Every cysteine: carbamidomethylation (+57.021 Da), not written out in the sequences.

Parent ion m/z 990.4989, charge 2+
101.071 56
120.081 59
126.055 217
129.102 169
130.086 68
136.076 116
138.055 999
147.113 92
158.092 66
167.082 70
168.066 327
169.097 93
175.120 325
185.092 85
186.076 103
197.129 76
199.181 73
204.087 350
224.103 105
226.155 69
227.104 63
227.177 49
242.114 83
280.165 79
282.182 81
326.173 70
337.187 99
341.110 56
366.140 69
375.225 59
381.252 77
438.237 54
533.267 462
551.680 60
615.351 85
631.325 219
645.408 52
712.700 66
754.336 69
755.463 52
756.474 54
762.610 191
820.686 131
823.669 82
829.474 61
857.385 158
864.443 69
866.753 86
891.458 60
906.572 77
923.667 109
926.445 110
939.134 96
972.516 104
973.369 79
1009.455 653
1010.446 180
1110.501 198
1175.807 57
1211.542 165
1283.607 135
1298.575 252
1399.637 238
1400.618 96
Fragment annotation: 175.120 is y(1), 754.336 is y(8), 1009.455 is y(11), 1110.501 is y(12), 1211.542 is y(13), 1298.575 is y(14), 1399.637 is y(15), 227.177 is b(2), 381.252 is b(4), 158.092 is y(1)-NH3, 199.181 is a(2), 224.103 is int GPS-H2O, 242.114 is int GPS
Candidate sequences: {"LLGPSLTSTTPASSSSGSSSR": 0.90}
Mods: none; Calculated monoisotopic mass: 1978.9807 Da; Cleavages seen: 9 of 20; Organism: Homo sapiens; Observed mass: 1978.983 Da

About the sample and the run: The analysed material came from Homo sapiens. The study maps chromatin-bound STAG1 (SA1) interaction partners in HCT116 cells with and without acute auxin-induced RAD21 (cohesin) degradation. SA1 immunoprecipitations from untreated, auxin-treated, control siRNA and SA1 siRNA cells, plus IgG mock pulldowns, were compared by label-free quantification in three biological replicates. Conditions of this sample: strain: HCT116 RAD21-mAID-mClover OsTIR1; material: chromatin-bound protein immunoprecipitate. Digest: trypsin. The instrument was Q Exactive. Fragments with a clear isotope pattern were recalculated as singly charged ions.